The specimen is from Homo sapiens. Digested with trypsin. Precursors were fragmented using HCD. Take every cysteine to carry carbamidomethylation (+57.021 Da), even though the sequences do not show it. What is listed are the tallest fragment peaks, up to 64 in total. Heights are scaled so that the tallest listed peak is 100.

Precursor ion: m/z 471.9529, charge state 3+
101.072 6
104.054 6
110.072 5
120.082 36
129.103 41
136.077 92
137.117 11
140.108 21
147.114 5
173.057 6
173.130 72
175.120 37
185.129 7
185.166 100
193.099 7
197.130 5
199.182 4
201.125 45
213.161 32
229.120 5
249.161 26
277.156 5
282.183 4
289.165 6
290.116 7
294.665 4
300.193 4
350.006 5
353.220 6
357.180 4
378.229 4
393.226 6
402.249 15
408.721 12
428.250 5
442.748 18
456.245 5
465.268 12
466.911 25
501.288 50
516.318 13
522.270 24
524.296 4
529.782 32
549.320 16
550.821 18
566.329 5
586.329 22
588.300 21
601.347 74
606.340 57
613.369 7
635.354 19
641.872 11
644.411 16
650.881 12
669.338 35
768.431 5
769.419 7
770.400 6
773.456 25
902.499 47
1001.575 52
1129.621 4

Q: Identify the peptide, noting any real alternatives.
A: LVTVVEEKELVR, almost certain

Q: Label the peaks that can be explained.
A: 175.120 [y1+]; 516.318 [y4+]; 644.411 [y5+]; 773.456 [y6+]; 902.499 [y7+]; 1001.575 [y8+]; 501.288 [y8++]; 550.821 [y9++]; 601.347 [y10++]; 650.881 [y11++]; 213.161 [b2+]; 378.229 [y6-H2O++]; 442.748 [y7-H2O++]; 641.872 [y11-H2O++]; 185.166 [a2+]; 282.183 [internal VTV-H2O]; 300.193 [internal VTV]

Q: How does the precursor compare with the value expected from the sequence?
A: The deviation from the calculated m/z of 471.9486 is +9.2 ppm.

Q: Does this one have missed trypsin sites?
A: 1, C-terminal to K8.

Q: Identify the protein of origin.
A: Helicase SRCAP (SRCAP, Q6ZRS2), residues 2754 to 2765.